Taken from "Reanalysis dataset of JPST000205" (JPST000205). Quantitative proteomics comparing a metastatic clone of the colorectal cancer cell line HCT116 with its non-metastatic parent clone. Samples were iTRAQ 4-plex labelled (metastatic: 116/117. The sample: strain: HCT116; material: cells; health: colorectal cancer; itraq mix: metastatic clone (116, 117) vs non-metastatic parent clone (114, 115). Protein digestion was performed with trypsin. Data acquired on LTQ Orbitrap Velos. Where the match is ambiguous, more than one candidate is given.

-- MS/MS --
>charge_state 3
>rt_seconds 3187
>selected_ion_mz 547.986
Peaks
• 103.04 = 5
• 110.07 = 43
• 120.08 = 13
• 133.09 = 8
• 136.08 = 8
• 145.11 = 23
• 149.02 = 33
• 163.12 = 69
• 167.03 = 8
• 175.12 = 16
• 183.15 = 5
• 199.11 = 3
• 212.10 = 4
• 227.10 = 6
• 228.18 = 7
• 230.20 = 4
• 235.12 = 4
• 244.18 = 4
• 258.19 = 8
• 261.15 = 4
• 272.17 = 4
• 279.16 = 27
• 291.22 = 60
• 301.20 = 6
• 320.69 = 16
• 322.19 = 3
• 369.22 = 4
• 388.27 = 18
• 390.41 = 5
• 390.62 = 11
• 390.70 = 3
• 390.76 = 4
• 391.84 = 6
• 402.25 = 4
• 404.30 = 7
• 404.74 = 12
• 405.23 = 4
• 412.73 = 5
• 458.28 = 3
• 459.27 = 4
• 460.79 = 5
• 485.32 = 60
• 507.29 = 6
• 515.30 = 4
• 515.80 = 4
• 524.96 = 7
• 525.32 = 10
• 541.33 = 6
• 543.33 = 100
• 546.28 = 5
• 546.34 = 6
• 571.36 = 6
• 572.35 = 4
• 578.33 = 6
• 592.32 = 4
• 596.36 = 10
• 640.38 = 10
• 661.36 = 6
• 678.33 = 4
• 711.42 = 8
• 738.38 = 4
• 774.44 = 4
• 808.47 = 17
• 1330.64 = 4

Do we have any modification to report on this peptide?
Yes, an iTRAQ 4-plex tag on the N-terminus and an iTRAQ 4-plex tag on K13.

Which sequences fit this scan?
[+144.1021]-LVEGPPPPPEPPK[+144.1021]
Conf.: 99%

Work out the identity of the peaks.
291.22 [y1+] | 388.27 [y2+] | 485.32 [y3+] | 711.42 [y5+] | 808.47 [y6+] | 404.74 [y6++] | 258.19 [b1+] | 543.33 [b4+] | 640.38 [b5+] | 596.36 [y4-H2O+] | 525.32 [b4-H2O+] | 230.20 [a1+] | 199.11 [internal PE-CO] | 227.10 [internal PE] | 145.11 [tag ion] | 405.23 [y6++ isotope]

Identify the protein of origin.
Large ribosomal subunit protein uL22m (MRPL22, Q9NWU5), residues 172 to 184.

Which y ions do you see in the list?
y1, y2, y3, y5 and y6.

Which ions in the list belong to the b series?
b1, b4 and b5.